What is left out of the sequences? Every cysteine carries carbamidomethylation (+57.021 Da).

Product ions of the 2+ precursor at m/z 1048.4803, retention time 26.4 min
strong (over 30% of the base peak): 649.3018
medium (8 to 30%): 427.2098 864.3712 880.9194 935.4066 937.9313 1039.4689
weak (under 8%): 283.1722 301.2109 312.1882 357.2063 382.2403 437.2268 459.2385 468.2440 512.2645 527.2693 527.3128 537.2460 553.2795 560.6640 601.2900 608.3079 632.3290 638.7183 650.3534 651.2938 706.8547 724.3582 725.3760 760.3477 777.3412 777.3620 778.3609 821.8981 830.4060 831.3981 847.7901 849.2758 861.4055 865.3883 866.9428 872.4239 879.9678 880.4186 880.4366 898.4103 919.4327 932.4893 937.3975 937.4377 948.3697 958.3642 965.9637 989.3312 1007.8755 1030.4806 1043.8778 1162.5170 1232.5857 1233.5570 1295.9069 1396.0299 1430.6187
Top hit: GGSVTGATCKELASQPDVDGF
Estimated probability: 90%
Modified residues: only the fixed ones
Calculated mass: 2094.9528 Da
Error: -3.2 ppm
Bond coverage: 9 of 20
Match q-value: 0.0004
Residues the ladder does not order: G1-V4, T5-K10, E11-L12, P16-D17, V18-D19
Fragment matches: b_7-H2O = 512.2645; b_13-NH3^2 = 608.3079; y_6 = 649.3018; b_14-H2O^2 = 651.2938; b_15^2 = 724.3582; y_7 = 777.3412; b_17-NH3^2 = 821.8981; b_17^2 = 830.4060; y_8 = 864.3712; y_8 iso1 = 865.3883; y_17^2 = 898.4103; b_10 = 919.4327; y_9 = 935.4066; b_19^2 = 937.4377; b_20^2 = 965.9637; b_11-H2O = 1030.4806; precursor-H2O^2 = 1039.4689; b_13 = 1232.5857; b_15-NH3 = 1430.6187

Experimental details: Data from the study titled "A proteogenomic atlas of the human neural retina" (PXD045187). The sample was obtained from Homo sapiens. Proteogenomic atlas of the healthy human neural retina, combining long-read RNA sequencing, whole-genome sequencing and shotgun proteomics to find novel transcript and protein isoforms. Neural retina from three donors without visual impairment was digested with several proteases to maximise coverage and searched against a custom database of predicted novel open reading frames. Protease for the digest: chymotrypsin. Instrument = timsTOF Pro 2.